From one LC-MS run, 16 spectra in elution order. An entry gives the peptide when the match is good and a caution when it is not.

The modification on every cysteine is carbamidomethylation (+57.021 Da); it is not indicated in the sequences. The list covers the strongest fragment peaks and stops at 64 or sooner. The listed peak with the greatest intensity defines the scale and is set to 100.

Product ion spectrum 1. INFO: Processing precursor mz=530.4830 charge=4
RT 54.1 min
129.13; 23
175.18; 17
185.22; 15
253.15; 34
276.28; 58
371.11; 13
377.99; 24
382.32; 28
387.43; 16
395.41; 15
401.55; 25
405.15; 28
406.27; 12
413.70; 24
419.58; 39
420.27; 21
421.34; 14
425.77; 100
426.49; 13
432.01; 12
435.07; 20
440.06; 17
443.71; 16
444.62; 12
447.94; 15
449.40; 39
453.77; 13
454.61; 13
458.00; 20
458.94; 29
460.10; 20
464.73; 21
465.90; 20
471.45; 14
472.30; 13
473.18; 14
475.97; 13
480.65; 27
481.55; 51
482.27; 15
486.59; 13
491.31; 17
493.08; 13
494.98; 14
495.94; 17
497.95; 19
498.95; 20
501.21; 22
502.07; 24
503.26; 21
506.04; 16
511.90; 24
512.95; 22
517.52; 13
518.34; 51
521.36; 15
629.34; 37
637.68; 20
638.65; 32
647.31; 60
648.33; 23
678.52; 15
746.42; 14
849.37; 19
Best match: DHEAQS[Phospho]TRDHDVELETR isolated at M+1
Match confidence: 0.65
Other possibilities: DHEAQST[Phospho]RDHDVELETR isolated at M+1 - 0.30
Too few site-determining ions to place the modification firmly.
Precursor neutral mass: 2117.903 Da (M+1 peak)
Peak annotations under the best match:
m/z 175.18: y1 +R
m/z 276.28: y2 +T
m/z 405.15: y3 +E
m/z 518.34: y4 +L
m/z 647.31: y5 +E
m/z 746.42: y6 +V
m/z 253.15: b2 +DH
m/z 382.32: b3 +E
m/z 849.37: b7
m/z 629.34: b10²⁺ +RDH
m/z 511.90: b9-H3PO4²⁺
m/z 506.04: precursor-H3PO4⁴⁺
m/z 648.33: y5 iso1

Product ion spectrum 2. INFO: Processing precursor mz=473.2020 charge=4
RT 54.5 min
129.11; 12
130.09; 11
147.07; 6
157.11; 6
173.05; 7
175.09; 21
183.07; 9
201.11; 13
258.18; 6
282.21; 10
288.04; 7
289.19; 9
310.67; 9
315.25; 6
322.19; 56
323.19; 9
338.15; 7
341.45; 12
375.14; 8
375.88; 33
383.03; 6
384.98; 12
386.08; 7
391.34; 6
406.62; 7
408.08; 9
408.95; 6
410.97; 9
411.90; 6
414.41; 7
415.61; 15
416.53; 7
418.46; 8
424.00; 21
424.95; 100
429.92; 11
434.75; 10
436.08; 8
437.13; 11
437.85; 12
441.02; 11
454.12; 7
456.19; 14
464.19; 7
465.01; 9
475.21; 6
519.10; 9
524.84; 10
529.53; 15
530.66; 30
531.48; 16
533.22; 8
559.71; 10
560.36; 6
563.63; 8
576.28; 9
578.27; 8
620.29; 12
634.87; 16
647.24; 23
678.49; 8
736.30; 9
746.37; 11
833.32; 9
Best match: DSGRFGN[Deamidated]NS[Phospho]SRGHDFR
Match confidence: 0.55
Other possibilities: DSGRFGNN[Deamidated]S[Phospho]SRGHDFR - 0.30
Precursor neutral mass: 1888.779 Da
Peak annotations under the best match:
m/z 175.09: y1 +R
m/z 322.19: y2 +F
m/z 437.13: y3 +D
m/z 578.27: y9²⁺
m/z 282.21: b5²⁺
m/z 620.29: b6 +G
m/z 310.67: b6²⁺
m/z 424.95: b8²⁺ +N[Deamidated]N
m/z 157.11: y1-H2O
m/z 678.49: b13-H3PO4²⁺

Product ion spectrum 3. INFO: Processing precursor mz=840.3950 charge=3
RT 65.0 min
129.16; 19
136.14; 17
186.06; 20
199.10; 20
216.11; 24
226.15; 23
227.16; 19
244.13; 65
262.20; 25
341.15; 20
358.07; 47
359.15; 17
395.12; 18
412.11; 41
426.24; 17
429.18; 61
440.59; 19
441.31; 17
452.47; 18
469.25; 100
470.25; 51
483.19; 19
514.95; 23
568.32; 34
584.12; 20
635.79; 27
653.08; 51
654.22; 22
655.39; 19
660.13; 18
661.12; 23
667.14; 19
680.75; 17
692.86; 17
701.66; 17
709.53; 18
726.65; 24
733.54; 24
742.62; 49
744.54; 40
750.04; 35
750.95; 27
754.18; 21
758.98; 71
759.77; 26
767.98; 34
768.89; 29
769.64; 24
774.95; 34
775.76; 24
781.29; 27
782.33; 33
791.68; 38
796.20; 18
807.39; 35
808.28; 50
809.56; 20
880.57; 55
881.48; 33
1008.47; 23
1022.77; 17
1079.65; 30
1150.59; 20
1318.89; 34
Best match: NENAVSTDTST[Phospho]PAAAGAPEGKPPQK isolated at M+1
Match confidence: 0.55
Other possibilities: NENAVS[Phospho]TDTSTPAAAGAPEGKPPQK isolated at M+1 - 0.20; NENAVSTDTS[Phospho]TPAAAGAPEGKPPQK isolated at M+1 - 0.10; NENAVST[Phospho]DTSTPAAAGAPEGKPPQK isolated at M+1 - 0.10
Too few site-determining ions to place the modification firmly.
Precursor neutral mass: 2518.163 Da (M+1 peak)
Peak annotations under the best match:
m/z 469.25: y4
m/z 880.57: y8
m/z 1008.47: y10 +GA
m/z 1079.65: y11 +A
m/z 1150.59: y12 +A
m/z 1318.89: y14 +PA
m/z 660.13: y14²⁺
m/z 244.13: b2 +NE
m/z 358.07: b3 +N
m/z 429.18: b4 +A
m/z 129.16: y1-H2O
m/z 701.66: y15-H3PO4²⁺
m/z 226.15: b2-H2O
m/z 341.15: b3-NH3
m/z 216.11: a2
m/z 440.59: y14³⁺ or y8²⁺
m/z 807.39: precursor-H3PO4³⁺
m/z 359.15: b3 iso1
m/z 881.48: y8 iso1

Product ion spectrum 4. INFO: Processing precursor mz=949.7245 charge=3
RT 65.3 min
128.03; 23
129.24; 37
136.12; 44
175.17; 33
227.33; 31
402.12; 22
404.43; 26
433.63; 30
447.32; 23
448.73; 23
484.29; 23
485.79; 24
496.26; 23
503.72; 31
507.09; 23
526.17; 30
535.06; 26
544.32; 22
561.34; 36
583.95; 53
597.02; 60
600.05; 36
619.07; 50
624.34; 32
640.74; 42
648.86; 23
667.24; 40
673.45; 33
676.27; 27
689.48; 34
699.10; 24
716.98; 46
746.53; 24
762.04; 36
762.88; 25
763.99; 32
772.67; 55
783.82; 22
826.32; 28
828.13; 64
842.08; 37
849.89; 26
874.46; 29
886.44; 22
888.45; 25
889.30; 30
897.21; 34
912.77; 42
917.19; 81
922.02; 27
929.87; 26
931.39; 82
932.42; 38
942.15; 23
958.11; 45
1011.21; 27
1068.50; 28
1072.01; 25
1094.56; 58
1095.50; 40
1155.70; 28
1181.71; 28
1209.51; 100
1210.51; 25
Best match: RGMHDNNGADLDDKDYGS[Phospho]EDEAVSR isolated at M+1
Match confidence: 0.90
Explained intensity: 39%; Bonds covered: 7 of 24; Precursor neutral mass: 2846.152 Da (M+1 peak); Residues whose order the peaks leave open: R1-D10, D13-D15, Y16-E19, E21-S24
Peak annotations:
m/z 175.17: y1 +R
m/z 561.34: y5
m/z 676.27: y6 +D
m/z 535.06: b10²⁺
m/z 1181.71: b11 +L
m/z 648.86: b12²⁺ +D
m/z 828.13: b15²⁺ +DKD
m/z 544.32: y5-NH3
m/z 874.46: y8-H3PO4
m/z 931.39: y9-H3PO4
m/z 1209.51: y11-H3PO4
m/z 129.24: a1
m/z 597.02: y10²⁺ or b5
m/z 1011.21: y18²⁺ or y9-H2O
m/z 1068.50: b10 or y19²⁺
m/z 1094.56: b20-H3PO4²⁺ or y10-H3PO4
m/z 917.19: precursor-H3PO4³⁺
m/z 136.12: immonium Y
m/z 932.42: y9-H3PO4 iso1
m/z 1210.51: y11-H3PO4 iso1

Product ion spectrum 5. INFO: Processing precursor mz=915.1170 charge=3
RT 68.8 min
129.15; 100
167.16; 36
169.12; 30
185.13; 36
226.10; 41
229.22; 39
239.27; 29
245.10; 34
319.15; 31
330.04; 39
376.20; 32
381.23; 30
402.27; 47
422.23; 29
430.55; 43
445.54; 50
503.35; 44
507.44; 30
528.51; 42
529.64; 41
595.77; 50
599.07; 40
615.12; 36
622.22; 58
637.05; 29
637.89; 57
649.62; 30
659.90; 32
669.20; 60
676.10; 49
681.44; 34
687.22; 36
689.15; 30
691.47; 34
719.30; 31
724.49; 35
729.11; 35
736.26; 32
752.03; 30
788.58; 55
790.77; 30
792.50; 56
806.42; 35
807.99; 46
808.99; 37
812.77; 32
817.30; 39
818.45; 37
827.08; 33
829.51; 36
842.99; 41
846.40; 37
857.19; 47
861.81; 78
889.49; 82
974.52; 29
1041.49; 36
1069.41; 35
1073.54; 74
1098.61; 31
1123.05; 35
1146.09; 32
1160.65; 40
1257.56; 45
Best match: KKPS[Phospho]ITKLPASSS[Phospho]PSPSPTSSASPSR isolated at M+1
Match confidence: 0.15
Other possibilities: KKPS[Phospho]ITKLPASSSPS[Phospho]PSPTSSASPSR isolated at M+1 - 0.15; KKPSIT[Phospho]KLPASSS[Phospho]PSPSPTSSASPSR isolated at M+1 - 0.10; KKPSIT[Phospho]KLPASSSPS[Phospho]PSPTSSASPSR isolated at M+1 - 0.10
Too few site-determining ions to place the modification firmly.
Precursor neutral mass: 2742.329 Da (M+1 peak)
Peak annotations under the best match:
m/z 691.47: y7
m/z 792.50: y8 +T
m/z 889.49: y9 +P
m/z 1073.54: y11 +PS
m/z 1160.65: y12 +S
m/z 1257.56: y13 +P
m/z 129.15: b2²⁺ +KK
m/z 659.90: b12²⁺
m/z 790.77: y16-H2O²⁺
m/z 239.27: b2-H2O
m/z 229.22: a2

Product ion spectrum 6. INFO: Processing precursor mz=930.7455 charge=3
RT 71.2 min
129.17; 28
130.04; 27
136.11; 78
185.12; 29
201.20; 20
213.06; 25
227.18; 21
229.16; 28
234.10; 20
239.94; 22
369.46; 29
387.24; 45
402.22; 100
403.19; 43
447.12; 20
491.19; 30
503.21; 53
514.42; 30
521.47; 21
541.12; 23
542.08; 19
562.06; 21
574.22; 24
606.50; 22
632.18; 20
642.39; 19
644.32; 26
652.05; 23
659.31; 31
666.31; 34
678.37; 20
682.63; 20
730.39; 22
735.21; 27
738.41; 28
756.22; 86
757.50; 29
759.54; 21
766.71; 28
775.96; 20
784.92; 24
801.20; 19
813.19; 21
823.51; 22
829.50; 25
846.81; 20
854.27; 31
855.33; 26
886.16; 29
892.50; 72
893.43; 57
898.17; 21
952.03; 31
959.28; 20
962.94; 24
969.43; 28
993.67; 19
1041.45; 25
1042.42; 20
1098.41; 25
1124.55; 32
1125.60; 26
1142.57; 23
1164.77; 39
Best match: RKAS[Phospho]SEDPMGTPSSN[Deamidated]GNTPEYTPASK
Match confidence: 0.75
Other possibilities: RKAS[Phospho]SEDPMGTPSSNGN[Deamidated]TPEYTPASK - 0.10
Precursor neutral mass: 2789.215 Da
Peak annotations under the best match:
m/z 234.10: y2 +SK
m/z 402.22: y4 +PA
m/z 503.21: y5 +T
m/z 666.31: y6 +Y
m/z 892.50: y8 +PE
m/z 775.96: y15²⁺
m/z 854.27: b7
m/z 756.22: b14²⁺
m/z 213.06: b4-H3PO4²⁺
m/z 1041.45: b10-H3PO4
m/z 521.47: b10-H3PO4²⁺
m/z 1142.57: b11-H3PO4
m/z 129.17: a1 or y1-H2O
m/z 898.17: precursor-H3PO4³⁺
m/z 136.11: immonium Y
m/z 1042.42: b10-H3PO4 iso1

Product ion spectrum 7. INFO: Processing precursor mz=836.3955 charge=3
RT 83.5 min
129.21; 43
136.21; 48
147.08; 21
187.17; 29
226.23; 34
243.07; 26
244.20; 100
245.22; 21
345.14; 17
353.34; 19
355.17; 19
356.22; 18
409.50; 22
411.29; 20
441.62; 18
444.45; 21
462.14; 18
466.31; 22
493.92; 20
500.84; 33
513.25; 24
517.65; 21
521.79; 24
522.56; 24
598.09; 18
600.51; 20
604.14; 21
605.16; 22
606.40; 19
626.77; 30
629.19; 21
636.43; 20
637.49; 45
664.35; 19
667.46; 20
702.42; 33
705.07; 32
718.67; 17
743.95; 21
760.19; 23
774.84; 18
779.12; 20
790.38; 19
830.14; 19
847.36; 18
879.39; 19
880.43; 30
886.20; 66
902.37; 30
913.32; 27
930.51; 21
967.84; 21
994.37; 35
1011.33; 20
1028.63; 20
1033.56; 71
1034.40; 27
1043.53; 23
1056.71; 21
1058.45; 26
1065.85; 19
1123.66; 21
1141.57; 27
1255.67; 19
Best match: RKGSGVYS[Phospho]LLNQEDSSTSSADPK isolated at M+1
Match confidence: 0.55
Other possibilities: RKGS[Phospho]GVYSLLNQEDSSTSSADPK isolated at M+1 - 0.35; RKGSGVY[Phospho]SLLNQEDSSTSSADPK isolated at M+1 - 0.05
Too few site-determining ions to place the modification firmly.
Precursor neutral mass: 2506.165 Da (M+1 peak)
Peak annotations under the best match:
m/z 147.08: y1 +K
m/z 244.20: y2 +P
m/z 604.14: y6
m/z 705.07: y7 +T
m/z 353.34: y7²⁺
m/z 879.39: y9 +SS
m/z 994.37: y10 +D
m/z 626.77: y12²⁺ +QE
m/z 1028.63: b9
m/z 1141.57: b10 +L
m/z 1255.67: b11 +N
m/z 462.14: b12³⁺ +Q
m/z 226.23: y2-H2O
m/z 411.29: b4-H2O
m/z 409.50: b8-H3PO4²⁺
m/z 930.51: b9-H3PO4
m/z 1043.53: b10-H3PO4
m/z 129.21: a1 or y1-H2O
m/z 1011.33: y18²⁺ or b9-NH3
m/z 830.14: precursor-H2O³⁺
m/z 136.21: immonium Y

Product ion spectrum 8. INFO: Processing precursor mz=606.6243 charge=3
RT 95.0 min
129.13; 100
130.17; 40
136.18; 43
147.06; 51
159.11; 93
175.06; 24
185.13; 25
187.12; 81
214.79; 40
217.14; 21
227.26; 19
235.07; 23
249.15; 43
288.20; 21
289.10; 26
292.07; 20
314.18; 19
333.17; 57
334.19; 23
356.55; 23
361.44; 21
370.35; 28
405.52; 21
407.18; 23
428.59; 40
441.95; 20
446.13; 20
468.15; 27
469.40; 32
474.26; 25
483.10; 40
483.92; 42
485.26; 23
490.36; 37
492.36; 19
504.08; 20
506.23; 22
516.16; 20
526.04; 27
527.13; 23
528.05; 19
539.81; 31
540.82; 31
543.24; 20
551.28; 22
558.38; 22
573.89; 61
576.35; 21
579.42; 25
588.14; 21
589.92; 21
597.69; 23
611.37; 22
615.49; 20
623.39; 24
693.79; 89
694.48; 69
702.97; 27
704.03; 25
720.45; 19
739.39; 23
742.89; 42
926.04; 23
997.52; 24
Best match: RRDS[Phospho]IEQLYQDWK isolated at M+1
Match confidence: 0.99
Explained intensity: 38%; Bonds covered: 6 of 12; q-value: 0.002; Precursor neutral mass: 1816.851 Da (M+1 peak); Residues whose order the peaks leave open: R1-D3, S4-Q7, Q10-D11
Peak annotations:
m/z 147.06: y1 +K
m/z 333.17: y2 +W
m/z 576.35: y4 +QD
m/z 739.39: y5 +Y
m/z 214.79: b3²⁺ +RRD
m/z 483.10: b7²⁺
m/z 539.81: b8²⁺ +L
m/z 742.89: b11²⁺ +YQD
m/z 249.15: b4-H3PO4²⁺
m/z 474.26: b7-H2O²⁺
m/z 693.79: b11-H3PO4²⁺
m/z 129.13: a1 or y1-H2O
m/z 370.35: b6-H3PO4²⁺ or y5²⁺
m/z 573.89: precursor-H3PO4³⁺
m/z 136.18: immonium Y
m/z 159.11: immonium W

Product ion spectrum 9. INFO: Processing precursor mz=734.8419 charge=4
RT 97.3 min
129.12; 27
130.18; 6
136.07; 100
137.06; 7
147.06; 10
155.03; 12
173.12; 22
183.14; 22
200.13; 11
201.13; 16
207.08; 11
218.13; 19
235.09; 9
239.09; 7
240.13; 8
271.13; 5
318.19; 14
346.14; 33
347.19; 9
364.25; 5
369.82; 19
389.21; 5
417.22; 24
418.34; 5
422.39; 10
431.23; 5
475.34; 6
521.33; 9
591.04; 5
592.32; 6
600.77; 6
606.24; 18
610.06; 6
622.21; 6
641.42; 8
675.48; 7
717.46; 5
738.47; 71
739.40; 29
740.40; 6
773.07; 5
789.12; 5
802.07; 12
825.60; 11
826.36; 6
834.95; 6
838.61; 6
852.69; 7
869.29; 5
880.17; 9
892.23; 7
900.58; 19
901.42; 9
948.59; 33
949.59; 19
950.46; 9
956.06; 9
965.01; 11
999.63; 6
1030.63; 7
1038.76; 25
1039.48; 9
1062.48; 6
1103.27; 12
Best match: EAYAAQKFEGS[Phospho]DDDENHPLPPLNVAK isolated at M+1
Match confidence: 0.90
Explained intensity: 57%; Bonds covered: 8 of 25; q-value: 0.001; Precursor neutral mass: 2935.338 Da (M+1 peak); Residues whose order the peaks leave open: E1-A2, A4-H17, P18-L19, P21-L22, N23-V24
Peak annotations:
m/z 147.06: y1 +K
m/z 218.13: y2 +A
m/z 431.23: y4 +NV
m/z 641.42: y6 +PL
m/z 738.47: y7 +P
m/z 369.82: y7²⁺
m/z 948.59: y9 +PL
m/z 201.13: b2 +EA
m/z 364.25: b3 +Y
m/z 129.12: y1-H2O
m/z 200.13: y2-H2O
m/z 900.58: y17-H3PO4²⁺
m/z 965.01: y18-H3PO4²⁺
m/z 1038.76: y19-H3PO4²⁺
m/z 346.14: b3-H2O
m/z 417.22: b4-H2O
m/z 173.12: a2
m/z 136.07: immonium Y
m/z 418.34: b4-H2O iso1
m/z 739.40: y7 iso1

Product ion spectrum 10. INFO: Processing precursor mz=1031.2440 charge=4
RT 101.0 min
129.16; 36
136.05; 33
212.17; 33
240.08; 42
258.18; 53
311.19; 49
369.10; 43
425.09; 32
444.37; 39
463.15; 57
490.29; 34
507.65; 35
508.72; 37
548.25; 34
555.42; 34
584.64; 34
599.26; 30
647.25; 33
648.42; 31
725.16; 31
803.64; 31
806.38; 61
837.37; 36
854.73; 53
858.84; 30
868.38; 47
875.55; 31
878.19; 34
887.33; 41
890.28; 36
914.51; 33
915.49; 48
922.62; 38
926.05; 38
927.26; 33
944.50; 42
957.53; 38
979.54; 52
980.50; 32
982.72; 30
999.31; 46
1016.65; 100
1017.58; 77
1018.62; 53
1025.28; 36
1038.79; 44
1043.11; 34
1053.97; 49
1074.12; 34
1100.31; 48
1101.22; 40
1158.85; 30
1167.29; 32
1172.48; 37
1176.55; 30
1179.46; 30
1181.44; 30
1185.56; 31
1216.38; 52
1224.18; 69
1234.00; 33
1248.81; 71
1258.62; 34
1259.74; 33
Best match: VSPHLLS[Phospho]STSSNGNTISCPNVATNSQELEPNNDISTKK isolated at M+1
Match confidence: 0.25
Other possibilities: VSPHLLSSTSS[Phospho]NGNTISCPNVATNSQELEPNNDISTKK isolated at M+1 - 0.15; VSPHLLSS[Phospho]TSSNGNTISCPNVATNSQELEPNNDISTKK isolated at M+1 - 0.10; VS[Phospho]PHLLSSTSSNGNTISCPNVATNSQELEPNNDISTKK isolated at M+1 - 0.10
Too few site-determining ions to place the modification firmly.
Precursor neutral mass: 4120.947 Da (M+1 peak)
Peak annotations under the best match:
m/z 463.15: y4
m/z 1016.65: y9
m/z 1258.62: y11 +LE
m/z 1100.31: y20²⁺
m/z 982.72: y27³⁺
m/z 647.25: b6
m/z 1176.55: b11
m/z 1017.58: y9 iso1
m/z 1259.74: y11 iso1

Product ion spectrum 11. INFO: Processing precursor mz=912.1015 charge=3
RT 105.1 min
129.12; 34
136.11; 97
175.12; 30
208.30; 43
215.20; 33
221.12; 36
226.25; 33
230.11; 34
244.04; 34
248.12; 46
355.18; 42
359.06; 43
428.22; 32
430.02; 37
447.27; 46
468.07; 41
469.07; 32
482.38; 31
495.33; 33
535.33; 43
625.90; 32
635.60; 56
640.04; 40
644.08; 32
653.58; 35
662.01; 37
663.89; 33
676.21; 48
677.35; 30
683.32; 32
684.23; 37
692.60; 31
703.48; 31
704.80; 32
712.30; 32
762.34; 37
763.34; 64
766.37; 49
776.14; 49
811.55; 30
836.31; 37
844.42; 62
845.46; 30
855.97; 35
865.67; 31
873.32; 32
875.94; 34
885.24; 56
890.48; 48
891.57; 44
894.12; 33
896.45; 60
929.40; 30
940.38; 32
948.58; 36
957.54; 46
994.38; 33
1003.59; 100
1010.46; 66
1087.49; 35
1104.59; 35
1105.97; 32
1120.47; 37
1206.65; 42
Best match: DNENKQDIYGSS[Phospho]PTTIQLNSSITK isolated at M+1
Match confidence: 0.55
Other possibilities: DNENKQDIYGS[Phospho]SPTTIQLNSSITK isolated at M+1 - 0.25; DNENKQDIYGSSPT[Phospho]TIQLNSSITK isolated at M+1 - 0.10; DNENKQDIY[Phospho]GSSPTTIQLNSSITK isolated at M+1 - 0.05
Too few site-determining ions to place the modification firmly.
Precursor neutral mass: 2733.283 Da (M+1 peak)
Peak annotations under the best match:
m/z 248.12: y2 +TK
m/z 535.33: y5 +SSI
m/z 762.34: y7 +LN
m/z 890.48: y8 +Q
m/z 1003.59: y9 +I
m/z 1104.59: y10 +T
m/z 230.11: b2 +DN
m/z 359.06: b3 +E
m/z 844.42: b7
m/z 957.54: b8 +I
m/z 1120.47: b9 +Y
m/z 129.12: y1-H2O
m/z 766.37: b14-H3PO4²⁺
m/z 929.40: a8
m/z 136.11: immonium Y
m/z 845.46: b7 iso1

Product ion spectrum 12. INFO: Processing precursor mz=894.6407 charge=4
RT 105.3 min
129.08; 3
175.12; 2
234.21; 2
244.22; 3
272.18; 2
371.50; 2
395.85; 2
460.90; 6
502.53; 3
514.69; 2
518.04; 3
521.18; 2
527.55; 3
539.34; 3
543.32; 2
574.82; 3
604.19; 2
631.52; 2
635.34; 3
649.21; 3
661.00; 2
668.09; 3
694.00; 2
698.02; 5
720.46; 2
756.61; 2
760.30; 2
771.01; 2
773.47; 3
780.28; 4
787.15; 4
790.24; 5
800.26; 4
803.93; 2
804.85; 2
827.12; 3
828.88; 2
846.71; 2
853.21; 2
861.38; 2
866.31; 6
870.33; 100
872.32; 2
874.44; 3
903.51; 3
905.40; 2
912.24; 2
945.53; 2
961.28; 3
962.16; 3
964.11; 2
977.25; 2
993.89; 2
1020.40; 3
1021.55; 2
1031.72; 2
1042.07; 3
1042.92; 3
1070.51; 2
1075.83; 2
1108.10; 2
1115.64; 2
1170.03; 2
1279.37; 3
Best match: none found
Precursor neutral mass: 3574.534 Da

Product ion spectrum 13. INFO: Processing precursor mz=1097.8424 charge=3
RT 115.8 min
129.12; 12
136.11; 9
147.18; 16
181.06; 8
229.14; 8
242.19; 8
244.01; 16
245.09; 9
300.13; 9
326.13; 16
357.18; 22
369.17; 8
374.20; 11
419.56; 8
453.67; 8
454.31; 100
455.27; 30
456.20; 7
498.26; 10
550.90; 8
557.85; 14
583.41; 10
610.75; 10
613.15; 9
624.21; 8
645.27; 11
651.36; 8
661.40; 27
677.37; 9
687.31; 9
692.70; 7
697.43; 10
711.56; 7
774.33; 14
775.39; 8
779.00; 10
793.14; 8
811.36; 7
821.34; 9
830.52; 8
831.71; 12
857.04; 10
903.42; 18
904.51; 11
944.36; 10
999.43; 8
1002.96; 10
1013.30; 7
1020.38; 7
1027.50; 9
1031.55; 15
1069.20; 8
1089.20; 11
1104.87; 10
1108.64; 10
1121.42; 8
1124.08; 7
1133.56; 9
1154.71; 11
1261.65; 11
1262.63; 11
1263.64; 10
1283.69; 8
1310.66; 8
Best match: LRDLYLEQTESDS[Phospho]DFDEGSQANGSVPPLK isolated at M+1
Match confidence: 0.40
Other possibilities: LRDLYLEQTES[Phospho]DSDFDEGSQANGSVPPLK isolated at M+1 - 0.35; LRDLYLEQT[Phospho]ESDSDFDEGSQANGSVPPLK isolated at M+1 - 0.15
Too few site-determining ions to place the modification firmly.
Precursor neutral mass: 3290.505 Da (M+1 peak)
Peak annotations under the best match:
m/z 147.18: y1 +K
m/z 357.18: y3 +PL
m/z 454.31: y4 +P
m/z 697.43: y7 +GSV
m/z 811.36: y8 +N
m/z 1154.71: y12
m/z 1283.69: y13 +E
m/z 498.26: b4
m/z 661.40: b5 +Y
m/z 774.33: b6 +L
m/z 903.42: b7 +E
m/z 1031.55: b8 +Q
m/z 1261.65: b10 +TE
m/z 1069.20: b17²⁺
m/z 129.12: y1-H2O
m/z 1121.42: y21-H2O²⁺
m/z 1020.38: b17-H3PO4²⁺
m/z 136.11: immonium Y
m/z 455.27: y4 iso1
m/z 775.39: b6 iso1
m/z 904.51: b7 iso1
m/z 1262.63: b10 iso1

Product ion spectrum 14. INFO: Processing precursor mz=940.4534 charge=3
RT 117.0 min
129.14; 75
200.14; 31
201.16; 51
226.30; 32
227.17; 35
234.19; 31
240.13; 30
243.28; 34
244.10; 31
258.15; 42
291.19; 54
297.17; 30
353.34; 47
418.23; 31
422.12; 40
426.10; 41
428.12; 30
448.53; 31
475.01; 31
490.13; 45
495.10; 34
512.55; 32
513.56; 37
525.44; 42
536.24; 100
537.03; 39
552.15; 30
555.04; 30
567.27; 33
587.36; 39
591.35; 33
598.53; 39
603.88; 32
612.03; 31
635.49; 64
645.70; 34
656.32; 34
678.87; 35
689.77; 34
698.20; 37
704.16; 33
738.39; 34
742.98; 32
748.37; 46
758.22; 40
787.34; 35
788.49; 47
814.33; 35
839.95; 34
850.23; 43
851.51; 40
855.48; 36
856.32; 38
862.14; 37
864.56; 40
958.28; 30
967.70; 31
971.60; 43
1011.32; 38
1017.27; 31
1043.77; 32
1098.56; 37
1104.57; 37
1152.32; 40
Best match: EKSVS[Phospho]LELSSIDSSATNQNLVNMGSK isolated at M+1
Match confidence: 0.50
Other possibilities: EKS[Phospho]VSLELSSIDSSATNQNLVNMGSK isolated at M+1 - 0.40
Too few site-determining ions to place the modification firmly.
Precursor neutral mass: 2818.338 Da (M+1 peak)
Peak annotations under the best match:
m/z 234.19: y2 +SK
m/z 291.19: y3 +G
m/z 422.12: y4 +M
m/z 536.24: y5 +N
m/z 748.37: y7 +LV
m/z 1104.57: y10 +NQN
m/z 839.95: y16²⁺
m/z 258.15: b2 +EK
m/z 129.14: y1-H2O
m/z 240.13: b2-H2O
m/z 297.17: b5-H2O²⁺

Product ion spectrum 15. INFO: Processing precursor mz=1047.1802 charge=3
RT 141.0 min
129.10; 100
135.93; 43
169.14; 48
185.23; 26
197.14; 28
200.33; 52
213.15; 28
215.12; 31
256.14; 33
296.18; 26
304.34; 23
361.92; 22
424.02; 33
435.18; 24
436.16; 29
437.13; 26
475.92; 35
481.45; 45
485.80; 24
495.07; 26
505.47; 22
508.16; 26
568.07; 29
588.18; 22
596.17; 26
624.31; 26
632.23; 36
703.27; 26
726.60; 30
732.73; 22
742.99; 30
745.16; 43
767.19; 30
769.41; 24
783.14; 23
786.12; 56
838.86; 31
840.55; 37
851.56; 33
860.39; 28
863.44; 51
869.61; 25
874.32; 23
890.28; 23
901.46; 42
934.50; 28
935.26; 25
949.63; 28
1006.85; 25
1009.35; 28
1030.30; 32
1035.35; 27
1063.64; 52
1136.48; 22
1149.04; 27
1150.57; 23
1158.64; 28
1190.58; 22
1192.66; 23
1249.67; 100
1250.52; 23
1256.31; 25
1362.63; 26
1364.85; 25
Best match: GSLS[Phospho]DSESYIYAKPVVIGEEALVESPYR isolated at M+1
Match confidence: 0.35
Other possibilities: GS[Phospho]LSDSESYIYAKPVVIGEEALVESPYR isolated at M+1 - 0.25; GSLSDS[Phospho]ESYIYAKPVVIGEEALVESPYR isolated at M+1 - 0.15; GSLSDSES[Phospho]YIYAKPVVIGEEALVESPYR isolated at M+1 - 0.10
Too few site-determining ions to place the modification firmly.
Precursor neutral mass: 3138.519 Da (M+1 peak)
Peak annotations under the best match:
m/z 435.18: y3 +PYR
m/z 863.44: y7
m/z 934.50: y8 +A
m/z 1063.64: y9 +E
m/z 1192.66: y10 +E
m/z 1249.67: y11 +G
m/z 1362.63: y12 +I
m/z 596.17: y16³⁺
m/z 1149.04: y20²⁺
m/z 135.93: immonium Y
m/z 1250.52: y11 iso1

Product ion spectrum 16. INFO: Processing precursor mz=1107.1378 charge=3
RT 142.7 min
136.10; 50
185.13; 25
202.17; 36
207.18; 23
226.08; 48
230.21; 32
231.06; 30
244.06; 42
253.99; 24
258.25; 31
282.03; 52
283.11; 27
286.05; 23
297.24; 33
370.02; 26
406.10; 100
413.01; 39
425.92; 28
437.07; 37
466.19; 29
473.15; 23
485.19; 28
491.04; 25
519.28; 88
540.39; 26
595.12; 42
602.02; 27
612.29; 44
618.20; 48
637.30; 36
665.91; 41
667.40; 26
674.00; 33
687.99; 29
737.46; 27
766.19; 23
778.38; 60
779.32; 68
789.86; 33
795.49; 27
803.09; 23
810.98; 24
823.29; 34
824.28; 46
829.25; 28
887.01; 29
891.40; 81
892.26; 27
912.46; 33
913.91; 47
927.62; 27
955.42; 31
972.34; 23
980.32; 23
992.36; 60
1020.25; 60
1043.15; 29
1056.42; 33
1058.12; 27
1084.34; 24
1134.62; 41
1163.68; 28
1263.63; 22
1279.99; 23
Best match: N[Deamidated]NLS[Phospho]AEPNLTTSSADDTDEENELCVICAR
Match confidence: 0.45
Other possibilities: NN[Deamidated]LS[Phospho]AEPNLTTSSADDTDEENELCVICAR - 0.40
Precursor neutral mass: 3318.392 Da
Peak annotations under the best match:
m/z 406.10: y3 +CAR
m/z 519.28: y4 +I
m/z 618.20: y5 +V
m/z 778.38: y6 +C
m/z 891.40: y7 +L
m/z 1020.25: y8 +E
m/z 1134.62: y9 +N
m/z 1263.63: y10 +E
m/z 955.42: y16²⁺
m/z 230.21: b2 +N[Deamidated]N
m/z 612.29: b6-H3PO4
m/z 823.29: b8-H3PO4
m/z 789.86: b15-H2O²⁺
m/z 980.32: b19-H3PO4²⁺
m/z 202.17: a2
m/z 892.26: y7 iso1

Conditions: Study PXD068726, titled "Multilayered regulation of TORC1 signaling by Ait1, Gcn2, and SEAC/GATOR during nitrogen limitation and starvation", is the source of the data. Species sampled: Saccharomyces cerevisiae. Digested with trypsin. Source instrument: Orbitrap Fusion Lumos. The fragment scans are low resolution (about ±0.5 m/z).